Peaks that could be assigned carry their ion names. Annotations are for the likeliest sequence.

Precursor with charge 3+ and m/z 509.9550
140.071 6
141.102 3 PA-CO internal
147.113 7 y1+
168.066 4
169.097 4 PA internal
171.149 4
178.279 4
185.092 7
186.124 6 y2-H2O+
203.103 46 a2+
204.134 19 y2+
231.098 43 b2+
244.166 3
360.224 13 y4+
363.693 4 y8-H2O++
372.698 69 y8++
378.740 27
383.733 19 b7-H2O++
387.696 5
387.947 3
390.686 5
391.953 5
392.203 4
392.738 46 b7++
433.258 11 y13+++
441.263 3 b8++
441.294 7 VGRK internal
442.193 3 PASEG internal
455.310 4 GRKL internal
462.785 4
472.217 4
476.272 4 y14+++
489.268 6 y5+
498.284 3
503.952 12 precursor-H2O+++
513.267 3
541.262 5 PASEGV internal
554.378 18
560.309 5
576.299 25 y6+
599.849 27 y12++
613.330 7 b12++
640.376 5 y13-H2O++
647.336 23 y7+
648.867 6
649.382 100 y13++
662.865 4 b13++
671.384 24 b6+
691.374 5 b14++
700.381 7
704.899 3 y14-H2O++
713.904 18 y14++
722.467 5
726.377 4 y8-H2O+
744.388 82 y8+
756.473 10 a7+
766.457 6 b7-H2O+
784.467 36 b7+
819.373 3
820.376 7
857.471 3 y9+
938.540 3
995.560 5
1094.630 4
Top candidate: TEVGRKLPASEGVGK
How sure: high
Modifications: none
Mass error: +1.0 ppm
Explained intensity: 83%
Bonds covered: 12 of 14
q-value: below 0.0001
Neutral mass: 1526.843 Da

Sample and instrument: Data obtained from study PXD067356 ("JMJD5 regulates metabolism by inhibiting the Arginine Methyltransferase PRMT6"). Species listed for the study: Homo sapiens and Mus musculus. Experimental condition: genotype: JMJD5 wild type. For digestion, trypsin was used. Setup: Orbitrap Fusion Lumos, HCD.